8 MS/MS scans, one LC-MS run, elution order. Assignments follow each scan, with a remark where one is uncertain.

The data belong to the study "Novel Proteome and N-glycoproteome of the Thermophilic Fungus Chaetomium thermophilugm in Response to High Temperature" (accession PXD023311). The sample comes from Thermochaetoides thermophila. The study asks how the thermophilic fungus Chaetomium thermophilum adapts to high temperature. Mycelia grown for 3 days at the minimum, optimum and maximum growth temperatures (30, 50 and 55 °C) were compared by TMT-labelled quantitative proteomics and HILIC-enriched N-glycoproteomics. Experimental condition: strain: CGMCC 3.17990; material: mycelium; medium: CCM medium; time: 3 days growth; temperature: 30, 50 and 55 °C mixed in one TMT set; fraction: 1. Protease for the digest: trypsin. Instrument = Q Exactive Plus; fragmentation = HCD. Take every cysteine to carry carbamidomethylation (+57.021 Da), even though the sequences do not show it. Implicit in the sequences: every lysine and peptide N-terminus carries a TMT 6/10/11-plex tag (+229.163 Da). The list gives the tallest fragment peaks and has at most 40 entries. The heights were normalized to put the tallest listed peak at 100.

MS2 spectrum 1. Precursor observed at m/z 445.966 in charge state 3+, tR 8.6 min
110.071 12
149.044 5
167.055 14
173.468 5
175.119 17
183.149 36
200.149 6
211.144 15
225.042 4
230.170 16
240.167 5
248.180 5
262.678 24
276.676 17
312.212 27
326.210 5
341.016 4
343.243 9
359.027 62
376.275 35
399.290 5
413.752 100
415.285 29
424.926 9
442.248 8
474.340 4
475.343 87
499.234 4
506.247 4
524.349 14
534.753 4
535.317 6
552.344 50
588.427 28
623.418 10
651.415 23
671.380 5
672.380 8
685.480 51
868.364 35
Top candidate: QPPVLPVK (confidence 15%); QPPVPLVK (confidence 15%)
The peaks leave doubt about the order of one residue pair.
Precursor neutral mass: 1334.876 Da
Ions assigned (top candidate):
110.071 12 ?
149.044 5 ?
167.055 14 ?
173.468 5 ?
175.119 17 ?
183.149 36 ?
200.149 6 ?
211.144 15 ?
225.042 4 ?
230.170 16 whole tag
240.167 5 ?
248.180 5 ?
262.678 24 ?
276.676 17 ?
312.212 27 ?
326.210 5 ?
341.016 4 ?
343.243 9 y4(2+)
359.027 62 ?
376.275 35 y1
399.290 5 ?
413.752 100 ?
415.285 29 ?
424.926 9 ?
442.248 8 ?
474.340 4 ?
475.343 87 y2
499.234 4 ?
506.247 4 ?
524.349 14 ?
534.753 4 ?
535.317 6 ?
552.344 50 ?
588.427 28 ?
623.418 10 ?
651.415 23 ?
671.380 5 ?
672.380 8 ?
685.480 51 y4
868.364 35 ?

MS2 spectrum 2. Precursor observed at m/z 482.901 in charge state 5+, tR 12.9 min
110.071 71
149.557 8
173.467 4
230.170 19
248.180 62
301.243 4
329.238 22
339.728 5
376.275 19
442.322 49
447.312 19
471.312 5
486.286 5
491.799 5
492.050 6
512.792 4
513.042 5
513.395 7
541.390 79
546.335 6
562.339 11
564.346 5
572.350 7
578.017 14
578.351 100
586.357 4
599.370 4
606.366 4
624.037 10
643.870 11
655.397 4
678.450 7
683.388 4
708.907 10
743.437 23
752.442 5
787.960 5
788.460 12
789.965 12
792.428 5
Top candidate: unassigned
Precursor neutral mass: 2409.469 Da

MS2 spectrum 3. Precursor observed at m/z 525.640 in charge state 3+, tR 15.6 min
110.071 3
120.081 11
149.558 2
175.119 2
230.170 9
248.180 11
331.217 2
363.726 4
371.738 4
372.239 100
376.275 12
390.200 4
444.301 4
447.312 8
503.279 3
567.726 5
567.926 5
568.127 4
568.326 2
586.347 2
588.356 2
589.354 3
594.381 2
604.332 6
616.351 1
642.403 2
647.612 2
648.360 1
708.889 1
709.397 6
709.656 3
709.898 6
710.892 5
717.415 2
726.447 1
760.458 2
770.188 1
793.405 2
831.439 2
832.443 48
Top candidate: CLTIDPNKR (confidence 80%)
Precursor neutral mass: 1573.898 Da
Ions assigned:
110.071 3 ?
120.081 11 ?
149.558 2 ?
175.119 2 y1
230.170 9 whole tag
248.180 11 ?
331.217 2 ?
363.726 4 y4-NH3(2+)
371.738 4 ?
372.239 100 y4(2+)
376.275 12 ?
390.200 4 b1
444.301 4 ?
447.312 8 ?
503.279 3 b2
567.726 5 ?
567.926 5 ?
568.127 4 ?
568.326 2 ?
586.347 2 ?
588.356 2 ?
589.354 3 ?
594.381 2 ?
604.332 6 b3
616.351 1 ?
642.403 2 ?
647.612 2 ?
648.360 1 ?
708.889 1 ?
709.397 6 ?
709.656 3 ?
709.898 6 ?
710.892 5 ?
717.415 2 b4
726.447 1 y4-NH3
760.458 2 ?
770.188 1 ?
793.405 2 ?
831.439 2 ?
832.443 48 b5

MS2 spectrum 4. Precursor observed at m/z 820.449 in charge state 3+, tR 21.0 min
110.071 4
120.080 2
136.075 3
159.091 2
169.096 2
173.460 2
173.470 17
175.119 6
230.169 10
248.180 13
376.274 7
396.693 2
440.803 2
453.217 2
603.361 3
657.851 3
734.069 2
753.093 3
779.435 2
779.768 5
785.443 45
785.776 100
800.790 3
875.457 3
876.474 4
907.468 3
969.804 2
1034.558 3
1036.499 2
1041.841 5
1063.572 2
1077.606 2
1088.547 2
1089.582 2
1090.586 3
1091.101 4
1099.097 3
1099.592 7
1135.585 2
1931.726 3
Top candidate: no peptide assigned
Precursor neutral mass: 2458.325 Da

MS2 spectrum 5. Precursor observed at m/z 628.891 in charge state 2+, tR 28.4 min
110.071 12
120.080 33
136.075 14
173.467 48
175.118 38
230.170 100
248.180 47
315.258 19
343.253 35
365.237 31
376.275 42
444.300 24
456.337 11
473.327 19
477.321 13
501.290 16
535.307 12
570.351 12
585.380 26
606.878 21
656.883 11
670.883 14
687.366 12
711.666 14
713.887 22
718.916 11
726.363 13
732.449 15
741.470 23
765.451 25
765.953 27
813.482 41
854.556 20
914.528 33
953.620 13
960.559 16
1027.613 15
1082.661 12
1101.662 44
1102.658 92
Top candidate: LTPLSLVER (confidence 90%)
Molecular formula: C54[13C]4H102N13[15N]O16
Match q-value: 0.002
Precursor neutral mass: 1255.767 Da
Ions assigned:
110.071 12 ?
120.080 33 ?
136.075 14 ?
173.467 48 ?
175.118 38 y1
230.170 100 whole tag
248.180 47 ?
315.258 19 a1
343.253 35 b1
365.237 31 ?
376.275 42 ?
444.300 24 b2
456.337 11 ?
473.327 19 ?
477.321 13 ?
501.290 16 ?
535.307 12 ?
570.351 12 ?
585.380 26 ?
606.878 21 ?
656.883 11 ?
670.883 14 ?
687.366 12 ?
711.666 14 ?
713.887 22 ?
718.916 11 ?
726.363 13 ?
732.449 15 ?
741.470 23 b5
765.451 25 ?
765.953 27 ?
813.482 41 y7
854.556 20 b6
914.528 33 y8
953.620 13 b7
960.559 16 ?
1027.613 15 ?
1082.661 12 b8
1101.662 44 ?
1102.658 92 ?

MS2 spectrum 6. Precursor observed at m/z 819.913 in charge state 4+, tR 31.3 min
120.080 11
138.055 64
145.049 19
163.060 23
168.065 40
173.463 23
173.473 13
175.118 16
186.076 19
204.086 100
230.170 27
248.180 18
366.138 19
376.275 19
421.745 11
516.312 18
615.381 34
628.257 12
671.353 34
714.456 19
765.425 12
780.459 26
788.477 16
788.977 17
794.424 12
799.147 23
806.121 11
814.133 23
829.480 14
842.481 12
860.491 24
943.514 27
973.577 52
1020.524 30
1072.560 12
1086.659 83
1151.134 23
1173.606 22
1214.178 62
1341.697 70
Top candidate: unknown
Precursor neutral mass: 3275.623 Da

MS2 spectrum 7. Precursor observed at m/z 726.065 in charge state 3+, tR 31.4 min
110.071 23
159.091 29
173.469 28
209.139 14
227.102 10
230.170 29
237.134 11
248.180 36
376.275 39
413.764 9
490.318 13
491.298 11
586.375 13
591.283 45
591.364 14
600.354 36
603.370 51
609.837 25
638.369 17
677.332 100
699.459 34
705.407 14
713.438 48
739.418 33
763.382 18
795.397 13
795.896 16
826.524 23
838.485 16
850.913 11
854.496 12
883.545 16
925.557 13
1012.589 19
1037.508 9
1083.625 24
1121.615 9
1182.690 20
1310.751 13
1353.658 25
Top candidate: YPIPPGPGGSWVTFDK (confidence 90%)
Molecular formula: C99[13C]8H156N20[15N]2O26
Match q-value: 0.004
Precursor neutral mass: 2175.173 Da
Ions assigned:
110.071 23 ?
159.091 29 immonium W
173.469 28 ?
209.139 14 ?
227.102 10 ?
230.170 29 whole tag
237.134 11 ?
248.180 36 ?
376.275 39 y1
413.764 9 ?
490.318 13 ?
491.298 11 y2
586.375 13 ?
591.283 45 ?
591.364 14 ?
600.354 36 ?
603.370 51 b3
609.837 25 ?
638.369 17 y3
677.332 100 ?
699.459 34 ?
705.407 14 ?
713.438 48 ?
739.418 33 y4
763.382 18 ?
795.397 13 ?
795.896 16 ?
826.524 23 ?
838.485 16 y5
850.913 11 ?
854.496 12 b6
883.545 16 ?
925.557 13 ?
1012.589 19 ?
1037.508 9 ?
1083.625 24 ?
1121.615 9 ?
1182.690 20 ?
1310.751 13 ?
1353.658 25 ?

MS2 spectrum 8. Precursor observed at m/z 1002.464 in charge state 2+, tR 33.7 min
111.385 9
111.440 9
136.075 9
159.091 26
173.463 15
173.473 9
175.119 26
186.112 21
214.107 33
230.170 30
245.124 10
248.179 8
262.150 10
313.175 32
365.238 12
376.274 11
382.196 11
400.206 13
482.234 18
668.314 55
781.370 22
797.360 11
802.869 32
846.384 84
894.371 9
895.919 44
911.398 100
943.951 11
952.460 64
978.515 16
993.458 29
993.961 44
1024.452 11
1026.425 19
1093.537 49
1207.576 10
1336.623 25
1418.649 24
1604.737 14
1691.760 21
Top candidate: unidentified
Precursor neutral mass: 2002.913 Da